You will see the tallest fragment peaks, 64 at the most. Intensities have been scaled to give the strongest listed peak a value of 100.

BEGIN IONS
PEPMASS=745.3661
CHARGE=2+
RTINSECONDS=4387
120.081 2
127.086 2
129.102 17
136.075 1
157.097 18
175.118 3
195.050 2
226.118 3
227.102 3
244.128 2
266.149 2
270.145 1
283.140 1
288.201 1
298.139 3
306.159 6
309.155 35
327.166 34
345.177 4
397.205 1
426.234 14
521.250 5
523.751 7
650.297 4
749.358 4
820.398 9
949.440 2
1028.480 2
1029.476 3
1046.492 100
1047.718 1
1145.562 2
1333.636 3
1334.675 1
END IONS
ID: [Carbamyl]-ISTVPEGIEMQSR
Confidence: 90%
Mods: carbamylation on the N-terminus
Formula: C61H104N18O23S
Precursor mass error: -4.4 ppm
Bonds covered: 9 of 12
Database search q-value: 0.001
Measured neutral mass: 1488.718 Da
Matched peaks: 129.102 a1, 157.097 b1, 175.118 y1, 226.118 b2-H2O, 227.102 PE internal, 244.128 b2, 327.166 b3-H2O, 345.177 b3, 397.205 PEGI internal, 426.234 b4-H2O, 521.250 y4, 523.751 y9 2+, 650.297 y5, 820.398 y7, 949.440 y8, 1028.480 y9-H2O, 1046.492 y9, 1145.562 y10, 1333.636 y12

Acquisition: Proteins were digested with trypsin. MS instrument: Q Exactive Plus.